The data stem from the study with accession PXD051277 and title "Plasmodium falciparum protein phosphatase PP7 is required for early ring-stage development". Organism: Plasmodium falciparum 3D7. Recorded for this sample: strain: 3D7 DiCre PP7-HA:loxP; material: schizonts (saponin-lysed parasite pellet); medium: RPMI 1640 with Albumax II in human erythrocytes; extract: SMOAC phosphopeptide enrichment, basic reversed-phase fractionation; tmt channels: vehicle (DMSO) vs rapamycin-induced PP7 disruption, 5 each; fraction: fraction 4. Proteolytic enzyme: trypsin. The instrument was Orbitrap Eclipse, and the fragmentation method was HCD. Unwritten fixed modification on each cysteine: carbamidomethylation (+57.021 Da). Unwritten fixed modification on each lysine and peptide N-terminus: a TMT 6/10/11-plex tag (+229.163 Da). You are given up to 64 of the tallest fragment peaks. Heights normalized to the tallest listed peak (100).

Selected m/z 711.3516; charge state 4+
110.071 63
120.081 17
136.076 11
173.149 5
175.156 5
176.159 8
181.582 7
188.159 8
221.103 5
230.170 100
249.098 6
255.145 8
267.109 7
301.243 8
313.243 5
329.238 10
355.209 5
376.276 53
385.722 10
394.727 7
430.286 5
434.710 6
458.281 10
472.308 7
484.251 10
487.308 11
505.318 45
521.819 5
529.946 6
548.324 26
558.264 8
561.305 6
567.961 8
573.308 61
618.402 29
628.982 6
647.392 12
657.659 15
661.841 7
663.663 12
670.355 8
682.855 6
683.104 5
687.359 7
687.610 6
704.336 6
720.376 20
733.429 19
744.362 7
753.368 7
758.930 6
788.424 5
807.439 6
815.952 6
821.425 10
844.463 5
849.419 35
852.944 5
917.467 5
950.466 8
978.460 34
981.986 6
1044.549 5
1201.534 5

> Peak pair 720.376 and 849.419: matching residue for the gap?
The observed gap, 129.043, agrees with the residue mass of glutamate (E), 129.043.

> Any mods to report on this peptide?
Yes, this peptide has phosphorylation on S11.

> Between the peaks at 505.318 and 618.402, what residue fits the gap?
They sit 113.084 apart, and that matches leucine or isoleucine (L/I) (residue mass 113.084).

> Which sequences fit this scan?
1. VEDFEEHNKNS[+79.9663]NQDIEK	99%

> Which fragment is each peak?
110.071	imm(H)
120.081	imm(F)
230.170	whole tag
249.098	internal EH-H2O
267.109	internal EH
301.243	a1
329.238	b1
376.276	y1
430.286	a2
458.281	b2
472.308	internal NK
487.308	y2-H2O
505.318	y2
558.264	b7++
573.308	b3
618.402	y3
720.376	b4
733.429	y4
821.425	a5
844.463	y5-NH3
849.419	b5
950.466	a6
978.460	b6
1044.549	y7-H3PO4

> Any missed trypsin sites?
The number of missed sites is 1: after K9.

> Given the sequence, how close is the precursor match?
The computed m/z is 711.3520; the error is therefore -0.6 ppm.

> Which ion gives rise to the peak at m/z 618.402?
m/z 618.402: y3, the last 3 residues (IEK), charge 1+.